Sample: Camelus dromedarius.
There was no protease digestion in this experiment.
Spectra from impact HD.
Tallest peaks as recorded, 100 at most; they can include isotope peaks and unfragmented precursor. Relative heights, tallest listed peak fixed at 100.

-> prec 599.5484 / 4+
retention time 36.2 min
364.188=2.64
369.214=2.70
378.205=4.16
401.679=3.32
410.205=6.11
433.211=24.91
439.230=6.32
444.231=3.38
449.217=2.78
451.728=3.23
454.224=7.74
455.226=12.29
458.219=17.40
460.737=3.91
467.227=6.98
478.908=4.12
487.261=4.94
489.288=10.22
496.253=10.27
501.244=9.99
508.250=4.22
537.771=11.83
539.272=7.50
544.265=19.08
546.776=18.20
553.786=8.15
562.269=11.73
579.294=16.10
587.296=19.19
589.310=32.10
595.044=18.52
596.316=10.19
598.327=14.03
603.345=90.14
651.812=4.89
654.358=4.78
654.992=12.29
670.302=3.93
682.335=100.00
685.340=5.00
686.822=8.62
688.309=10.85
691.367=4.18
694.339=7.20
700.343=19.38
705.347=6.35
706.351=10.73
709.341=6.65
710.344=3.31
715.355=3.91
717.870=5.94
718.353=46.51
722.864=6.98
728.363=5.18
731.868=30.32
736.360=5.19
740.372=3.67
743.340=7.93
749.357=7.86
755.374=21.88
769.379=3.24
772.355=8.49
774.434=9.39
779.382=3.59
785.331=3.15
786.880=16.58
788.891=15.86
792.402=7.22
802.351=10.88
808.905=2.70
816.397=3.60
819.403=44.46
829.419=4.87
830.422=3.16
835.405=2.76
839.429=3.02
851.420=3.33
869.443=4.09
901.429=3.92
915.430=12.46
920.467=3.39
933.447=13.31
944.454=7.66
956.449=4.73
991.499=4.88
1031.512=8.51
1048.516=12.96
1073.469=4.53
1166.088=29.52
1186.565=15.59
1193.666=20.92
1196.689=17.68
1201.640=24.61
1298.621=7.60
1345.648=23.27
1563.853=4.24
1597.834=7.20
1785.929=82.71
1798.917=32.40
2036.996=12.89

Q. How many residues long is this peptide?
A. 21 residues in total.

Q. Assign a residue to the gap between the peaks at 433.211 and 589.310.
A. The distance between the peaks is 156.099, which fits the residue mass of arginine (R), 156.101.

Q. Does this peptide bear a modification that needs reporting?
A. Yes, the peptide carries oxidation on M20.

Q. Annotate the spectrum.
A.
| m/z | ion |
|---|---|
| 433.211 | y4 |
| 589.310 | y5 +R |
| 718.353 | y6 +E |
| 819.403 | y7 +T |
| 410.205 | y7++ |
| 933.447 | y8 +N |
| 467.227 | y8++ |
| 364.188 | b3 +IYS |
| 501.244 | b4 +H |
| 792.402 | b6 +YK |
| 920.467 | b7 +Q |
| 460.737 | b7++ |
| 991.499 | b8 +A |
| 496.253 | b8++ |
| 546.776 | b9++ +T |
| 596.316 | b10++ +V |
| 682.335 | b12++ +GD |
| 455.226 | b12+++ |
| 731.868 | b13++ +V |
| 788.891 | b14++ +N |
| 654.992 | b17+++ +TER |
| 706.351 | b19+++ +PG |
| 369.214 | y4-CH4SO |
| 654.358 | y6-CH4SO |
| 700.343 | y6-H2O |
| 378.205 | y7-CH4SO++ |
| 869.443 | y8-CH4SO |
| 915.430 | y8-H2O |
| 458.219 | y8-H2O++ |
| 508.250 | y9-NH3++ |
| 1186.565 | y11-H2O |
| 451.728 | b7-H2O++ |
| 537.771 | b9-H2O++ |
| 1345.648 | b12-H2O |
| 722.864 | b13-H2O++ |
| 595.044 | prec-H2O++++ |

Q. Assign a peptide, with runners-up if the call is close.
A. IYSHYKQATVGDVNTERPGM(ox)L
Confidence in the match: 95%